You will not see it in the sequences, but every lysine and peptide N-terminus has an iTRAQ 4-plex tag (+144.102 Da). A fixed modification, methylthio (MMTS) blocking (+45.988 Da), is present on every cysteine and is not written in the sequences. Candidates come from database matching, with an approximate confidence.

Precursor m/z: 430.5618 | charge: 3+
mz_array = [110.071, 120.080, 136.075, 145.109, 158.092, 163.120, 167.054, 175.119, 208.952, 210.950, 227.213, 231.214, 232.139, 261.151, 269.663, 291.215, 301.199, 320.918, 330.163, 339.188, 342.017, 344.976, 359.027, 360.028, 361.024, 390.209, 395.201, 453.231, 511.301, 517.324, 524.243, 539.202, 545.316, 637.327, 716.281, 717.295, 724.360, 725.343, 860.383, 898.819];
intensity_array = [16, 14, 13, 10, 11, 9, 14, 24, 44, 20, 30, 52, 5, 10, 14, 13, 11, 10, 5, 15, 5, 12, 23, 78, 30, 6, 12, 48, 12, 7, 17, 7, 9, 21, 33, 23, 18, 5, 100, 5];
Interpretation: GHNLSLEYGR
Chance of being right: 99%
Modified residues: only the fixed ones
Chemical formula: C53[13C]3H88N17[15N]O17
Monoisotopic mass: 1288.6646 Da
Share of listed intensity explained: 27%
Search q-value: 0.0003
Stretches of unproven order: G1-H2
Annotation: [(110.07, "immonium H"), (136.08, "immonium Y"), (145.11, "tag ion"), (158.09, "y1-NH3"), (175.12, "y1"), (232.14, "y2"), (330.16, "int SLE"), (339.19, "b2"), (395.20, "y3"), (453.23, "b3"), (524.24, "y4"), (637.33, "y5"), (724.36, "y6")]

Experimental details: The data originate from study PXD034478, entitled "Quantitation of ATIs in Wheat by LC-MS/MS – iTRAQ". The study covers Triticum aestivum and Triticum turgidum subsp. durum. The sample: material: wholemeal flour (grain); extract: total extractable protein (50% 1-propanol, Tris-HCl, DTT), tryptic peptides; itraq mix: control cultivar (114, 116) and ATI-silenced line (115, 117). The protease here was trypsin. Instrument | Q Exactive HF.